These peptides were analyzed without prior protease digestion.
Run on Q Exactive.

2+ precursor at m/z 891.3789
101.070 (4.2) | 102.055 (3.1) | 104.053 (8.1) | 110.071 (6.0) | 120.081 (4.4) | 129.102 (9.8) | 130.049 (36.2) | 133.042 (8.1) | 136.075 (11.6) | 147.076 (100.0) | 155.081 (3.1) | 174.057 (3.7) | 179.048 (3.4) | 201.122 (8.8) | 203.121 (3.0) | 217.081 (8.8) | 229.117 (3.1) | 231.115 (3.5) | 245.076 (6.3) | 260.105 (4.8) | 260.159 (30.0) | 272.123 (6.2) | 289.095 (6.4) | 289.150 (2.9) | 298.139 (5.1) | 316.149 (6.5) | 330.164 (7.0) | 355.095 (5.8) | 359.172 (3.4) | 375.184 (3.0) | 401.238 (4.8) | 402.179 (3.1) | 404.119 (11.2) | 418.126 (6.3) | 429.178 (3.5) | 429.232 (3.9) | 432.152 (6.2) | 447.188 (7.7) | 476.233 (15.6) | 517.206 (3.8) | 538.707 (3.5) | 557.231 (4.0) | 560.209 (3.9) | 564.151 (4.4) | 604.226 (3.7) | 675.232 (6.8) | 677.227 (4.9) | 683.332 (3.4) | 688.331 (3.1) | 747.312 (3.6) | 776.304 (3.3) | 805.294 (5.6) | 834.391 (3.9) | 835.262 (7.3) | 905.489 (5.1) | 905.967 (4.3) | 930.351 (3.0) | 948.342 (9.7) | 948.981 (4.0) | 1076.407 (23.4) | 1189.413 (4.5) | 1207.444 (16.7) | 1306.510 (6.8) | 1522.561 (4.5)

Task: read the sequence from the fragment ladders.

Precursor m/z = 891.3789, charge = 2+, neutral mass = 1780.743 Da.

y ladder (C-terminus first), start = water + proton (19.018):
y1 147.076: +128.058 = Q
y2 260.159: +113.083 = L/I
y3 375.184: +115.025 = D
y4 476.233: +101.049 = T
y ion 834.391: +358.158 = a gap, not read here
Subtract the last y ion from the whole peptide (MH+): 947.36 = a gap, not read here

We read the b series from the N-terminus, starting from a proton (1.007):
b ion 272.123: +271.116 = tentatively D + R, order unknown
b ion 432.152: +160.029 = C(+57.02)
b ion 560.209: +128.057 = Q
b ion 675.232: +115.023 = D
b ion 835.262: +160.030 = C(+57.02)
b ion 948.342: +113.080 = L/I
b ion 1076.407: +128.065 = Q
b ion 1207.444: +131.037 = M
b ion 1306.510: +99.066 = V

Reading, N- to C-terminus: [271.116]C[Carbamidomethyl]QDC[Carbamidomethyl]LQMVTDLQ (unresolved stretches are given as masses). L stands for leucine or isoleucine, which have the same mass.

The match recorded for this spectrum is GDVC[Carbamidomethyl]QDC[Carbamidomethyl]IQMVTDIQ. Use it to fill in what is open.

The gap of 271.116 is GDV, calculated 271.117.
Total: 1780.743 Da calculated, 1780.743 Da from the precursor.

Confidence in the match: almost certain
Assignments: [(147.076, "y(1)"), (260.159, "y(2)"), (375.184, "y(3)"), (476.233, "y(4)"), (834.391, "y(7)"), (272.123, "b(3)"), (432.152, "b(4)"), (560.209, "b(5)"), (675.232, "b(6)"), (835.262, "b(7)"), (948.342, "b(8)"), (1076.407, "b(9)"), (1207.444, "b(10)"), (1306.510, "b(11)"), (130.049, "y(1)-NH3"), (688.331, "y(6)-H2O"), (201.122, "internal VT"), (203.121, "internal MV-CO"), (217.081, "internal TD"), (229.117, "internal DI"), (231.115, "internal MV"), (260.105, "internal VC[Carbamidomethyl]"), (289.095, "internal C[Carbamidomethyl]Q"), (298.139, "internal VTD-H2O"), (316.149, "internal VTD"), (330.164, "internal TDI"), (359.172, "internal QMV"), (402.179, "internal C[Carbamidomethyl]IQ"), (404.119, "internal C[Carbamidomethyl]QD"), (429.232, "internal VTDI"), (447.188, "internal MVTD"), (517.206, "internal QDC[Carbamidomethyl]I"), (564.151, "internal C[Carbamidomethyl]QDC[Carbamidomethyl]"), (101.070, "Imm-Q"), (104.053, "Imm-M"), (133.042, "Imm-C(cam)")]